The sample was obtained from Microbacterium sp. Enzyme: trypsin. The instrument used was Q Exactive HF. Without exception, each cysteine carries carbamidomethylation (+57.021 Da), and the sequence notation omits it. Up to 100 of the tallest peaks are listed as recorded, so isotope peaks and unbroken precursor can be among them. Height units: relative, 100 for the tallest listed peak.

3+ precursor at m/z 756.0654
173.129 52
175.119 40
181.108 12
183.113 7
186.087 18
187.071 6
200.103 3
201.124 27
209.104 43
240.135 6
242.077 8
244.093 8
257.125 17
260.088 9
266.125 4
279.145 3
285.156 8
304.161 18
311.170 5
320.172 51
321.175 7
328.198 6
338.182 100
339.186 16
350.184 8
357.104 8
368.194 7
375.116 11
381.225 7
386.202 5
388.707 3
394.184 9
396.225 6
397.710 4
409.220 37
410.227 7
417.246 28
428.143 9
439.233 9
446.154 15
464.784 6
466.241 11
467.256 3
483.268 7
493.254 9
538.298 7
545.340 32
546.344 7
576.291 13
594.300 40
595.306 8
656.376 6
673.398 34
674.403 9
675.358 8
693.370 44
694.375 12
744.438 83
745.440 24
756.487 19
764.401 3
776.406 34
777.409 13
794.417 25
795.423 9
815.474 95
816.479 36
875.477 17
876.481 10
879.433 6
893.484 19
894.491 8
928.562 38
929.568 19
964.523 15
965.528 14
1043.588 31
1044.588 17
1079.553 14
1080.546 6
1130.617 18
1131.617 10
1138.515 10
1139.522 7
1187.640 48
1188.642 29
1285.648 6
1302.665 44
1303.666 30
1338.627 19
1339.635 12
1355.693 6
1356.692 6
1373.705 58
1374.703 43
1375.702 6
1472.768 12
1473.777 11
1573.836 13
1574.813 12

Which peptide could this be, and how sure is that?
SIHAGQVTVADGSDLAAQKLER (high)

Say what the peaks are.
b3 338.182, y7 815.474, y6 744.438, y13 1373.705, a2 173.129, b3-H2O 320.172, y11 1187.640, b7 693.370, y12 1302.665, int(HA) 209.104, y13 isotope 1374.703, b6 594.300, y1 175.119, y8 928.562, b4 409.220, y7 isotope 816.479, y5 673.398, b8-H2O 776.406, y4 545.340, y9 1043.588, y12 isotope 1303.666, y11 isotope 1188.642, y3 417.246, b2 201.124, b8 794.417, y6 isotope 745.440, y8 isotope 929.568, b14 1338.627, b9 893.484, int(GQ) 186.087, y10 1130.617, y2 304.161, b9-H2O 875.477, y9 isotope 1044.588, int(AGQ) 257.125, b3 isotope 339.186, b10 964.523, b10 isotope 965.528, b11 1079.553, b6-H2O 576.291, b8-H2O isotope 777.409, b7 isotope 694.375, b14 isotope 1339.635, y14 1472.768, int(HA-CO) 181.108, y14 isotope 1473.777, int(DGSD) 375.116, b5 466.241, b9-H2O isotope 876.481, y10 isotope 1131.617, b8 isotope 795.423, int(DGS) 260.088, y5 isotope 674.403, int(HAGQ) 394.184, int(GQV) 285.156, b6 isotope 595.306, b9 isotope 894.491, int(DGS-H2O) 242.077, b7-H2O 675.358, int(ADG) 244.093, b3-H2O isotope 321.175, b2-H2O 183.113, b4 isotope 410.227, y4 isotope 546.344, a4 381.225, y13-H2O isotope 1356.692, y8 2+ 464.784, y12-NH3 1285.648, int(AD) 187.071, y13-H2O 1355.693, y5-H2O 2+ 328.198, y5-NH3 656.376, y13 2nd isotope 1375.702, int(GQVT) 386.202, b8 2+ 397.710, int(HAG) 266.125, b8-H2O 2+ 388.707, int(AQ) 200.103

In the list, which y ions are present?
y1, y2, y3, y4, y5, y6, y7, y8, y9, y10, y11, y12, y13 and y14.

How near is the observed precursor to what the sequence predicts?
Since the calculated m/z is 756.0644, the error works out to +1.3 ppm.

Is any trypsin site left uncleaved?
1 (after K19).